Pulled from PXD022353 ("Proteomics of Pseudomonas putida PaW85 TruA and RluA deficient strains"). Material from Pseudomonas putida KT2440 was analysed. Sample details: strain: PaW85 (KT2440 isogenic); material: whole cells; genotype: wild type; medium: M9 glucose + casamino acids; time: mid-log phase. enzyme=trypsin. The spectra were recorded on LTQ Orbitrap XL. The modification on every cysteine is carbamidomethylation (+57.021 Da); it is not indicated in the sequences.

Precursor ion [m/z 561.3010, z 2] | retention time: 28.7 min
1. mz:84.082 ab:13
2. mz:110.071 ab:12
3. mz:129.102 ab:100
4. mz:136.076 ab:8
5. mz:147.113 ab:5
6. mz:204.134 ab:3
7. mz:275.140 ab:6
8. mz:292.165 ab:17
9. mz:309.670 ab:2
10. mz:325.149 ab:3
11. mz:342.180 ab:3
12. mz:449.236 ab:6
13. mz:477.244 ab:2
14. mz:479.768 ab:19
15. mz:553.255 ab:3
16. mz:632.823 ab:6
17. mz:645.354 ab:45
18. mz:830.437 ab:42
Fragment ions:
m/z 147.113: y1 +K
m/z 204.134: y2 +G
m/z 449.236: y5 +SGT
m/z 645.354: y7 +PV
m/z 830.437: y9 +GQ
m/z 479.768: y10^2 +K
m/z 292.165: b2 +YK
m/z 477.244: b4 +GQ
m/z 129.102: y1-H2O
m/z 275.140: b2-NH3
m/z 84.082: immonium K-NH3
m/z 136.076: immonium Y
Candidate peptides:
* YKGQPVSGTGK	confident, 99%
Mods: none
Explained intensity: 90%
Bonds covered: 6 of 10
From protein: Uncharacterized protein YhjG (yhjG, Q88DG8)
Precursor neutral mass: 1120.587 Da
Order taken from the database: G3-Q4, P5-V6, S7-T9